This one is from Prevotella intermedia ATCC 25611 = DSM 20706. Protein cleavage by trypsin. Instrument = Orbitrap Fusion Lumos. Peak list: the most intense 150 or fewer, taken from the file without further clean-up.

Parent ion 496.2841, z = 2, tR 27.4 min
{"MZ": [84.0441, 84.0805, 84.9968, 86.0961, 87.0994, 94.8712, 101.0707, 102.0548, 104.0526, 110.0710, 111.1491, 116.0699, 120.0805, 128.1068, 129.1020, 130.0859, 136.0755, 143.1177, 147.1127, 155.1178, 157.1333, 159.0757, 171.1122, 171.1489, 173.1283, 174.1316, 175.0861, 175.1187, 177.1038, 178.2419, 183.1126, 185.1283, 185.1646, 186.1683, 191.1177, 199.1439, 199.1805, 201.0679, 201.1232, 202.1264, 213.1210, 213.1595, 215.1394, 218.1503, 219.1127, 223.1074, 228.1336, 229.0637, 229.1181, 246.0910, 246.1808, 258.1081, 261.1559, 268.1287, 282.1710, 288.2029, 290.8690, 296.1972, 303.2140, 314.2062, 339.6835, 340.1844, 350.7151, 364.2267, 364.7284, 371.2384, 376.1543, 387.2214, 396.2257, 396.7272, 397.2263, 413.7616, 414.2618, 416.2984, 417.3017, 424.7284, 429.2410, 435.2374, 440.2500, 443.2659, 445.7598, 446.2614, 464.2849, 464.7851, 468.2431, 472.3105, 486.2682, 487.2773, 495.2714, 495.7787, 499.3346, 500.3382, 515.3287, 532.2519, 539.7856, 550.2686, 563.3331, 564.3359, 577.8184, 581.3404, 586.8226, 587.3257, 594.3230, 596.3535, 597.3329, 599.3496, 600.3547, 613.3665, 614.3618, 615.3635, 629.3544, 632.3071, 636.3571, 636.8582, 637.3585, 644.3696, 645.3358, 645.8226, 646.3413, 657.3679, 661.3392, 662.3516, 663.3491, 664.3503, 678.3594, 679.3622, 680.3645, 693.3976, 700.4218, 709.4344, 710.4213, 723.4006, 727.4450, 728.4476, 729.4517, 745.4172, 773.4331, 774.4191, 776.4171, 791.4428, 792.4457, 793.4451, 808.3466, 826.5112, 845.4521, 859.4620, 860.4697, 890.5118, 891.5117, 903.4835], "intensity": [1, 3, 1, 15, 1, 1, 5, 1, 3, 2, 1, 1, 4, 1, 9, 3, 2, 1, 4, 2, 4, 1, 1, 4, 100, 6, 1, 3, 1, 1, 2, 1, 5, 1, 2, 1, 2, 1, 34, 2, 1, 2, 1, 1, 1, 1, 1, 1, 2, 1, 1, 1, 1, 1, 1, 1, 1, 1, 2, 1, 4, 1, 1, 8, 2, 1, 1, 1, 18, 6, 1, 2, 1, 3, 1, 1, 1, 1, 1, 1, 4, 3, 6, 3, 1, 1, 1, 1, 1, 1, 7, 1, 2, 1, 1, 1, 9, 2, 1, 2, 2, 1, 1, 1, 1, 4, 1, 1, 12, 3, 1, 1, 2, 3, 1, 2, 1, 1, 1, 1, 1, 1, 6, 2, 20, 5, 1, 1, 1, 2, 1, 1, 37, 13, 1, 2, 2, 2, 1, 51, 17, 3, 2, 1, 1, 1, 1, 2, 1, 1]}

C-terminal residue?
Lysine (K)

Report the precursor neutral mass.
The expression (m/z − 1.00728) × 2 evaluates to 990.554 Da.

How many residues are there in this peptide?
It has 8 residues.

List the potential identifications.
{"TVLDM(ox)LRK": 0.99}

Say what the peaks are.
147.1127: y1
303.2140: y2
416.2984: y3
563.3331: y4
282.1710: y4 2+
678.3594: y5
339.6835: y5 2+
791.4428: y6
396.2257: y6 2+
890.5118: y7
445.7598: y7 2+
201.1232: b2
314.2062: b3
845.4521: b7
129.1020: y1-H2O
130.0859: y1-NH3
499.3346: y4-CH4SO
614.3618: y5-CH4SO
661.3392: y5-NH3
727.4450: y6-CH4SO
773.4331: y6-H2O
774.4191: y6-NH3
364.2267: y6-CH4SO 2+
387.2214: y6-H2O 2+
826.5112: y7-CH4SO
413.7616: y7-CH4SO 2+
183.1126: b2-H2O
296.1972: b3-H2O
173.1283: a2
464.2849: p-CH4SO 2+
487.2773: p-H2O 2+
185.1646: internal VL-CO
213.1595: internal VL
229.1181: internal LD
376.1543: internal LDM(ox)
532.2519: internal DM(ox)LR
84.0805: imm(K-NH3)
86.0961: imm(L/I)
104.0526: imm(M)
87.0994: imm(L/I) isotope
174.1316: a2 isotope
186.1683: internal VL-CO isotope
202.1264: b2 isotope
340.1844: y5 2+ isotope
364.7284: y6-CH4SO 2+ isotope
396.7272: y6 2+ isotope
397.2263: y6 2+ 2nd isotope
414.2618: y7-CH4SO 2+ isotope
417.3017: y3 isotope
446.2614: y7 2+ isotope
464.7851: p-CH4SO 2+ isotope
500.3382: y4-CH4SO isotope
564.3359: y4 isotope
615.3635: y5-CH4SO isotope
679.3622: y5 isotope
680.3645: y5 2nd isotope
728.4476: y6-CH4SO isotope
729.4517: y6-CH4SO 2nd isotope
792.4457: y6 isotope
793.4451: y6 2nd isotope
891.5117: y7 isotope

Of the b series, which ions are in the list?
b2, b3 and b7.

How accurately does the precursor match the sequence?
m/z calculated: 496.2839. Resulting error: +0.4 ppm.

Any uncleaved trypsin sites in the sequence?
1, after R7.